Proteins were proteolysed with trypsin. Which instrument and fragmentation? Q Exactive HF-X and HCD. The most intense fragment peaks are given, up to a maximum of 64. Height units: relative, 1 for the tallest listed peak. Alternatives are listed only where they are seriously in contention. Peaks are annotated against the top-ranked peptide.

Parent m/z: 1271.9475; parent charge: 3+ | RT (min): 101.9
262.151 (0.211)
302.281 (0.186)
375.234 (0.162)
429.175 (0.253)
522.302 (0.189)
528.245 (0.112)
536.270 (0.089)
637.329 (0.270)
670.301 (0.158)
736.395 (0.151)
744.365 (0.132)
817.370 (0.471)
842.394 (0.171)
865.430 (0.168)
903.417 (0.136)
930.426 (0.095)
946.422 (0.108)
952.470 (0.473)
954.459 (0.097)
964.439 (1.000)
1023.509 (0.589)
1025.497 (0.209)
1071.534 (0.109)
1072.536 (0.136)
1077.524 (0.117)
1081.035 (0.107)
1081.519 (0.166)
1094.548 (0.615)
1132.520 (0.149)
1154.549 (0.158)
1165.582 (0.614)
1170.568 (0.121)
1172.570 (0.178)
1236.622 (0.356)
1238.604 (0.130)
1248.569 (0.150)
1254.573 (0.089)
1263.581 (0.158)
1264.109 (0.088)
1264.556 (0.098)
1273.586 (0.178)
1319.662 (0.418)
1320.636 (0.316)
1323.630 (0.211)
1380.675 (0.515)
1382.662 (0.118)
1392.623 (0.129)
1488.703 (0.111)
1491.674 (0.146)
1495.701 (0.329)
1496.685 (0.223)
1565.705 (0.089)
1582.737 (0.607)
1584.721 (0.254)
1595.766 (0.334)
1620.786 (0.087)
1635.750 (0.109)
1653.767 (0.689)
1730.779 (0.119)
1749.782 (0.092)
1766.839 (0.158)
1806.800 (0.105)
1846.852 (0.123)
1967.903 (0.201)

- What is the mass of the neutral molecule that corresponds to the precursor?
  Neutral mass = 3 × (m/z − 1.00728) = 3812.821 Da.

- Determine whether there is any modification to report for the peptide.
  Negative.

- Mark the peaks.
  262.15 is y2, 375.23 is y3, 522.30 is y4, 637.33 is y5, 736.40 is y6, 865.43 is y7, 952.47 is y8, 1023.51 is y9, 1094.55 is y10, 1165.58 is y11, 1236.62 is y12, 1323.63 is y13, 1380.68 is y14, 1495.70 is y15, 1582.74 is y16, 1653.77 is y17, 1766.84 is y18, 1967.90 is y20, 1025.50 is b9, 1172.57 is b10, 1319.66 is b11, 744.37 is b13 2+, 1081.04 is b19 2+, 1077.52 is y10-NH3, 1565.71 is y16-NH3, 1635.75 is y17-H2O, 1730.78 is b15-NH3, 528.25 is internal PAMEV, 670.30 is internal PEKDAE

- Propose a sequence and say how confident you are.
  ELIPEKDAEFFPAMEVSNLASDGSAAAASEVDFLSR (prob. 99%)

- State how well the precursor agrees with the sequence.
  Calculated m/z 1271.9436 implies an error of +3.0 ppm.

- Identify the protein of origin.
  ATP synthase: assembly factor for F1 component (atp10, D7G2P9), residues 167 to 202.

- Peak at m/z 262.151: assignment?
  mz=262.151; ion=y2; description=the last 2 residues (SR), charge 1+

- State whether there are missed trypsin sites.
  1 altogether: after K6.